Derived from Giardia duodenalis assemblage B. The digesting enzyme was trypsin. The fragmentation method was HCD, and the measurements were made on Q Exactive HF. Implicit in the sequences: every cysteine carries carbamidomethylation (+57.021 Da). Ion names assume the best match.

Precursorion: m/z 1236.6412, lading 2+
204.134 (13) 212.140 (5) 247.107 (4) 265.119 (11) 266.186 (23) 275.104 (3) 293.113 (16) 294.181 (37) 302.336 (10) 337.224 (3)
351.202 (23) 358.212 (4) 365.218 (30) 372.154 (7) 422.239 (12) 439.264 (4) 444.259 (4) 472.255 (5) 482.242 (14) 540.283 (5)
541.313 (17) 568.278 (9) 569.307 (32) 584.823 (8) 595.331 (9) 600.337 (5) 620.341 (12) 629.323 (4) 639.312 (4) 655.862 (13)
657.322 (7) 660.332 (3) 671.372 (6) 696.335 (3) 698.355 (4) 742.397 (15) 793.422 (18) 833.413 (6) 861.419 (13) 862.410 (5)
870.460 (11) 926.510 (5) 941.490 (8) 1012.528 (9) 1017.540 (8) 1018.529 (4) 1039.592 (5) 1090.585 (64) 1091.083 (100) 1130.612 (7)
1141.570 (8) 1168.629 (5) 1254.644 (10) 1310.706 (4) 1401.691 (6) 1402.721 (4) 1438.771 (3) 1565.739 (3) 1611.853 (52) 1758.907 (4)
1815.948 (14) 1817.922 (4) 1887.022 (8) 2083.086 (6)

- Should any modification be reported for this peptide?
  No, none.

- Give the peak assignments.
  [(204.13, "y2"), (265.12, "a2"), (275.10, "b2-H2O"), (293.11, "b2"), (294.18, "int PPV"), (351.20, "y3"), (358.21, "int FPL"), (365.22, "int PPVA"), (372.15, "b3-H2O"), (422.24, "int PPVAG"), (472.26, "int PVAGF"), (482.24, "y4"), (568.28, "b5-H2O"), (569.31, "int PPVAGF"), (595.33, "y5"), (600.34, "int PLFLE"), (639.31, "b6-H2O"), (657.32, "b6"), (671.37, "int PLFLEA"), (696.34, "b7-H2O"), (742.40, "y6"), (833.41, "a8"), (861.42, "b8"), (870.46, "y7"), (941.49, "y8"), (1012.53, "y9"), (1090.59, "y20++"), (1091.08, "y20++ M+1"), (1141.57, "y10"), (1254.64, "y11"), (1611.85, "y14"), (1758.91, "y15"), (1815.95, "y16"), (2083.09, "y19")]

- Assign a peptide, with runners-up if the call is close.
  EYPPVAGFPLFLEAAQFLMFGK - high

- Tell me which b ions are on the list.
  b2, b6 and b8.